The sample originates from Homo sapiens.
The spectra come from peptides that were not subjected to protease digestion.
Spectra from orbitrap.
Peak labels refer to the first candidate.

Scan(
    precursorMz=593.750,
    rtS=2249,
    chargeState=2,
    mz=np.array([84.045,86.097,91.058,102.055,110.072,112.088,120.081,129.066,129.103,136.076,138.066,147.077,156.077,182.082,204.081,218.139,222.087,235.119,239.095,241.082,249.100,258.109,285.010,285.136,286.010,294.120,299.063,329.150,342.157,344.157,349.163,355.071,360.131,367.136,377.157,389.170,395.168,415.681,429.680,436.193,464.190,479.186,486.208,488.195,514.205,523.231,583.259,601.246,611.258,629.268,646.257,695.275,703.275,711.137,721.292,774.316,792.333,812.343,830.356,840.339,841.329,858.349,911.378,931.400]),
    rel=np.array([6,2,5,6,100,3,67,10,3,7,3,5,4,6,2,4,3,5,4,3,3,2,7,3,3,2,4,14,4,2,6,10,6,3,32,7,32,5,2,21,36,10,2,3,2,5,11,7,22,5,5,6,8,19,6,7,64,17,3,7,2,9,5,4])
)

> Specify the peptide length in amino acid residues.
The peptide has 10 residues.

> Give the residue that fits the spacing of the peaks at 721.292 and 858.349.
Gap: 137.057 | Match: histidine (H) | Residue mass: 137.059

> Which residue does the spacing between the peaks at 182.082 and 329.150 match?
The distance between the peaks is 147.068, which fits the residue mass of phenylalanine (F), 147.068.

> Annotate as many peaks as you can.
182.082 → y1 +Y
329.150 → y2 +F
523.231 → y4 +GH
695.275 → y6 +GD
792.333 → y7 +P
258.109 → b2 +EQ
395.168 → b3 +H
721.292 → b7
858.349 → b8 +H
429.680 → b8^2
774.316 → y7-18
911.378 → y8-18
241.082 → b2-17
377.157 → b3-18
646.257 → b6-18
703.275 → b7-18
840.339 → b8-18
841.329 → b8-17
102.055 → a1
830.356 → a8
235.119 → int(HP)
285.136 → int(HF)
342.157 → int(GHF)
367.136 → int(GDGH)
464.190 → int(PGDGH)
611.258 → int(PGDGHF)
84.045 → imm(E-18)
110.072 → imm(H)
120.081 → imm(F)
136.076 → imm(Y)

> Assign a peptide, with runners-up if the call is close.
EQHPGDGHFY [99%]